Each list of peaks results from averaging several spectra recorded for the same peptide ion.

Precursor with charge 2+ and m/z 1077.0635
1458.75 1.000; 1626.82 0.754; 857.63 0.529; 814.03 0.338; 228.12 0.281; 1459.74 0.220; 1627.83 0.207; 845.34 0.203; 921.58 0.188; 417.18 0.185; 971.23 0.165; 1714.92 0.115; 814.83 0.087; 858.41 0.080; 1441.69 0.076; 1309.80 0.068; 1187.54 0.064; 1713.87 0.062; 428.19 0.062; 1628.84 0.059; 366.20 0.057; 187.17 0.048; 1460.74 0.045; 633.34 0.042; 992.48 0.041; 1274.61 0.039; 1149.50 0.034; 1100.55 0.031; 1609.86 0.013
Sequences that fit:
- VLVQSPAPSSSQKPNTDIER [high]
Modified residues: none
Elemental formula: C91H153N27O33
Cleavages seen: 11 of 19
Protein match: Anamorsin homolog (B6TB21)
Protein positions: 83-102
Order not shown by the fragments: V1-L2, P6-A7, P8-S9, Q12-K13, P14-N15, T16-D17, I18-R20
Ion assignments: 417.18 (y3), 633.34 (y5), 814.03 (y15++), 857.63 (y16++), 921.58 (y17++), 971.23 (y18++), 1100.55 (y9), 1187.54 (y10), 1274.61 (y11), 1309.80 (b13), 1441.69 (y13-NH3), 1458.75 (y13), 1459.74 (y13 M+1), 1609.86 (y15-NH3), 1626.82 (y15), 1627.83 (y15 M+1), 1713.87 (y16)

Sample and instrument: Species of origin: Zea mays. Fragmentation = HCD. Fragment m/z values are accurate only to about 0.5.